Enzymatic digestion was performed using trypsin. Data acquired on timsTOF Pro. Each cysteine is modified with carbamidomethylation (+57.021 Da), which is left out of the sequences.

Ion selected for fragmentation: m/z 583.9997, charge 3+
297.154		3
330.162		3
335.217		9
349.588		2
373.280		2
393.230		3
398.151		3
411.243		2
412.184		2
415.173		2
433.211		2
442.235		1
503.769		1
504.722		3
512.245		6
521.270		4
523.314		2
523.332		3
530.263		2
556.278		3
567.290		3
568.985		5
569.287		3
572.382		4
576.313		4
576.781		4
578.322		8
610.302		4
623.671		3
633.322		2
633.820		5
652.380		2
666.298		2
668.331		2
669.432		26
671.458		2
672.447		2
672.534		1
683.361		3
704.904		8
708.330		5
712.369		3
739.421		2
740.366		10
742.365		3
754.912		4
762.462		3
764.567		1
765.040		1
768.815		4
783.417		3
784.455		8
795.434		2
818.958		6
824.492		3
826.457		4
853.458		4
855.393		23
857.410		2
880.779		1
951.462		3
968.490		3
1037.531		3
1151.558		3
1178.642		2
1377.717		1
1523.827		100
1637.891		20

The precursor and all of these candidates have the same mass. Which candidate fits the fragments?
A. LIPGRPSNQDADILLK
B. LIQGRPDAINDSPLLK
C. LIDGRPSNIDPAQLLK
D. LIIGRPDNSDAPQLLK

Option C.

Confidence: confident
Peak assignments: 335.217: y6²⁺, 373.280: y3, 412.184: int(DPAQ), 572.382: y5, 578.322: precursor-NH3³⁺, 652.380: b6, 669.432: y6, 704.904: y13²⁺, 739.421: b7, 784.455: y7, 818.958: y15²⁺, 853.458: b8, 1178.642: y11-NH3, 1377.717: b13, 1523.827: y14